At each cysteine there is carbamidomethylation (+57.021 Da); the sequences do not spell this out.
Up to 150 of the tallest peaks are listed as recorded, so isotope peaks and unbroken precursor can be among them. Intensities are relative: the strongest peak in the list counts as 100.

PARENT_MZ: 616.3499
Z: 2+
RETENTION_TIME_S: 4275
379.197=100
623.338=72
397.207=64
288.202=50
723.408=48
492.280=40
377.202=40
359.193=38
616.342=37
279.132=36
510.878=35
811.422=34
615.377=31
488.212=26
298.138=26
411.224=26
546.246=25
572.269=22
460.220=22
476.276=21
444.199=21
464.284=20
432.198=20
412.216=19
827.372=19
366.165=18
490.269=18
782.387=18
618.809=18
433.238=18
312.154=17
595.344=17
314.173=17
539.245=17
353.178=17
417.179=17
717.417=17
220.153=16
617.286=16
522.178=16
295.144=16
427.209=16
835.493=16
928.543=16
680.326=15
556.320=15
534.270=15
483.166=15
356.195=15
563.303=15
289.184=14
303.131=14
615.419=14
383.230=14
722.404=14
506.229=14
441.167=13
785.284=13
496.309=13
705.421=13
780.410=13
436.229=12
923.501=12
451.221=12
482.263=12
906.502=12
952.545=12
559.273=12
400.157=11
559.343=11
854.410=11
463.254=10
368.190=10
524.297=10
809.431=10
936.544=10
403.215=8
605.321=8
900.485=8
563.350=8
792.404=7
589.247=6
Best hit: [Gln->pyro-Glu]-QALTLVFVETK
Probability: 99%
Mods: cyclisation to pyroglutamate on the N-terminus | Precursor mass error: -0.6 ppm | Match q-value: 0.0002 | Observed mass: 1230.685 Da
Annotation: 379.197 b(4)-H2O, 623.338 y(5), 397.207 b(4), 492.280 b(5)-H2O, 377.202 y(3), 359.193 y(3)-H2O, 279.132 b(3)-NH3, 476.276 y(4), 835.493 y(7), 722.404 y(6), 936.544 y(8), 605.321 y(5)-H2O

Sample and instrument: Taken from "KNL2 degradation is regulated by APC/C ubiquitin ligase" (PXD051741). Species sampled: Arabidopsis thaliana. Experimental condition: extract: IgG bead affinity purification, in-gel tryptic digest. Peptides were produced with trypsin as the protease. The data come from maXis.